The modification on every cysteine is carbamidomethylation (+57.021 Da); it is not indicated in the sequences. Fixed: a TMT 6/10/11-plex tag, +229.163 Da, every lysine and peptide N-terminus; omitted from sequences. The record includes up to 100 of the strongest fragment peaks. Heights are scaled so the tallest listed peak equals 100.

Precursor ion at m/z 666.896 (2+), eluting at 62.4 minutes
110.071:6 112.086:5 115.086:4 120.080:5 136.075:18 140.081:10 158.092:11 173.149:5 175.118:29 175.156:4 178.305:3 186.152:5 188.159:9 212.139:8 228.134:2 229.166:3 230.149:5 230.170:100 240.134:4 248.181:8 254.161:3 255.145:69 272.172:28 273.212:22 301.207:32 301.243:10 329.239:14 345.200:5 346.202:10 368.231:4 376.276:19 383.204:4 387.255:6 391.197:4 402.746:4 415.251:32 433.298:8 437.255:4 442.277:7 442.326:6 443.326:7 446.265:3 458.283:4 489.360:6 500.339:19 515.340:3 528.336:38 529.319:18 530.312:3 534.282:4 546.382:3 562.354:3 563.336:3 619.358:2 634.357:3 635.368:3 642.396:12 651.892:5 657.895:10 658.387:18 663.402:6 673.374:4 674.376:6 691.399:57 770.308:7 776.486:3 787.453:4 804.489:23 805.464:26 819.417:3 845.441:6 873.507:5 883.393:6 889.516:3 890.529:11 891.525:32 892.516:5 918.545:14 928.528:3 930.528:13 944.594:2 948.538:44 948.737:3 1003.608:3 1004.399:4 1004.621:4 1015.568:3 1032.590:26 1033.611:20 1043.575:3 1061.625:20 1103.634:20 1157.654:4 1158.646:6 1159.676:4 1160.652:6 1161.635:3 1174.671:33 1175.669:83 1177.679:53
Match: ANLYISGLPR, high, 99%
Chemical formula: C58[13C]4H102N15[15N]O16 | Cleavages seen: 9 of 9 | Precursor neutral mass: 1331.777 Da | Termini: one end was not made by the enzyme | Order taken from the database: none
Interpreted peaks:
imm(R-NH3)	112.086
imm(Y)	136.075
y1-NH3	158.092
y1	175.118
int(NL)	228.134
whole tag	230.170
y2-H2O	254.161
y2-NH3	255.145
y2	272.172
a1	273.212
b1	301.207
y3-NH3	368.231
a2	387.255
int(NLY)	391.197
b2	415.251
y4	442.277
a3	500.339
b3	528.336
y5	529.319
y6	642.396
parent-H2O(2+)	657.895
parent-NH3(2+)	658.387
a4	663.402
b4-H2O	673.374
b4-NH3	674.376
b4	691.399
a5	776.486
b5-NH3	787.453
b5	804.489
y7	805.464
b6-H2O	873.507
b6	891.525
y8	918.545
b7-H2O	930.528
b7	948.538
y9-NH3	1015.568
y9	1032.590
b8	1061.625

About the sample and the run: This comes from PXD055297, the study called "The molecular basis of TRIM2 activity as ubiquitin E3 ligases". The study's record names Homo sapiens and Mus musculus. Experimental condition: method: TMT isobaric labelling, high pH reversed-phase fractionation, nanoLC-MS/MS DDA; fraction: fraction 3. Protein digestion was performed with trypsin. The fragmentation method was HCD.